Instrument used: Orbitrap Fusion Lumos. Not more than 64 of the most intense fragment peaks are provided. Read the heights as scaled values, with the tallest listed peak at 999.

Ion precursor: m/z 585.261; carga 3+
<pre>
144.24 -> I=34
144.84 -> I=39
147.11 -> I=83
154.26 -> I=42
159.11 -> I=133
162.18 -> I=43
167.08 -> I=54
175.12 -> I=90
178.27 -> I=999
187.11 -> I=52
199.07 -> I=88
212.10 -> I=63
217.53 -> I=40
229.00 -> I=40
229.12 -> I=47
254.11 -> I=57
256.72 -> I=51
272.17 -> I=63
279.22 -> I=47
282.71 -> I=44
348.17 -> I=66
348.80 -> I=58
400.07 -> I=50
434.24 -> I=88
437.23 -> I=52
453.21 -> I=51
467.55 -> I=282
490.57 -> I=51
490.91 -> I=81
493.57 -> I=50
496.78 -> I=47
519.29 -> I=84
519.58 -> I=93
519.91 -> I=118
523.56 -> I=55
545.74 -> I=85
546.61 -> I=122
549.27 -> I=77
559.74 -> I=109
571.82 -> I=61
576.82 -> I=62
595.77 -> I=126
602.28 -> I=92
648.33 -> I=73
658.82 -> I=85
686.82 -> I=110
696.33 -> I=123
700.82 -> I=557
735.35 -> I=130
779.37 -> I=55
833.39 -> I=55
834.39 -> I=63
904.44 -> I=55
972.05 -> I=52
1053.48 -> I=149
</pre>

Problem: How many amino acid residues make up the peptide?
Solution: It contains 15 residues.

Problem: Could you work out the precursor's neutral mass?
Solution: 1752.761 Da, found by subtracting 1.00728 from the m/z and multiplying the difference by 3.

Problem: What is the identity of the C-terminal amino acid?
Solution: Arginine, R.

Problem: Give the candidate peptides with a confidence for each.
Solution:
1. VSPS(ph)IHGYHFDTASR (0.98)

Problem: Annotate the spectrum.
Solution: {"a2": 159.11, "y1": 175.12, "b2": 187.11, "y4": 434.24, "y5": 549.27, "y10++": 595.77, "y12-H3PO4++": 686.82, "y6": 696.33, "y13-H3PO4++": 735.35, "y7": 833.39, "y9": 1053.48}

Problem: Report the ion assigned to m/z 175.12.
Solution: You are looking at y1 at m/z 175.12, which corresponds to the last residue (R), charge 1+.